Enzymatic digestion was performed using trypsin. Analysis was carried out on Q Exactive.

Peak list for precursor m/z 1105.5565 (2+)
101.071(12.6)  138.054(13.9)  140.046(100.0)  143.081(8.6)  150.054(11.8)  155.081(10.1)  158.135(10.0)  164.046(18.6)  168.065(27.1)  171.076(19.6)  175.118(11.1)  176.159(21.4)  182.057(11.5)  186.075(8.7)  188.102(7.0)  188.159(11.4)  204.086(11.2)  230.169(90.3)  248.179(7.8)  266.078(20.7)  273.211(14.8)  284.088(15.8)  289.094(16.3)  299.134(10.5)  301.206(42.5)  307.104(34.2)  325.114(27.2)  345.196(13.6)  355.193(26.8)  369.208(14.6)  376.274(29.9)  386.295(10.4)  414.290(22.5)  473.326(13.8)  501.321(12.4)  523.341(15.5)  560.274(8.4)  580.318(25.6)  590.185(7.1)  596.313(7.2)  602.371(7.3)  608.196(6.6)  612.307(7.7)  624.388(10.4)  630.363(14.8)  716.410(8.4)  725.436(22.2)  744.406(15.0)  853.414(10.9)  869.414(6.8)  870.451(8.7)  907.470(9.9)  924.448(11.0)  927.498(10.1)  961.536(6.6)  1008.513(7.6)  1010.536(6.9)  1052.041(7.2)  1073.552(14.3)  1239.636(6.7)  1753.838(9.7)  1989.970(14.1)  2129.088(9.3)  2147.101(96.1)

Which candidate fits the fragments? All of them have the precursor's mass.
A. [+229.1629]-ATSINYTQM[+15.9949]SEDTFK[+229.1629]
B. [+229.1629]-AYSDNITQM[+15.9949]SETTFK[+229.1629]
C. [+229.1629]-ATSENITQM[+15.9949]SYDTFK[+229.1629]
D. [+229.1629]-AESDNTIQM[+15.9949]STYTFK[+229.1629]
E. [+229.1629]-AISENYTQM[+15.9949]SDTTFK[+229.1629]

E, which is [+229.1629]-AISENYTQM[+15.9949]SDTTFK[+229.1629].

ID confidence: very high, 99%
Matched peaks: y(1) at 376.274, y(2) at 523.341, y(3) at 624.388, y(4) at 725.436, y(6) at 927.498, b(1) at 301.206, b(2) at 414.290, b(3) at 501.321, b(4) at 630.363, b(5) at 744.406, b(6) at 907.470, b(7) at 1008.513, y(7)-64 at 1010.536, y(9)-64 at 1239.636, a(1) at 273.211, a(2) at 386.295, a(3) at 473.326, a(4) at 602.371, a(5) at 716.410, precursor-64(2+) at 1073.552, imm. Q at 101.071, tag ion at 230.169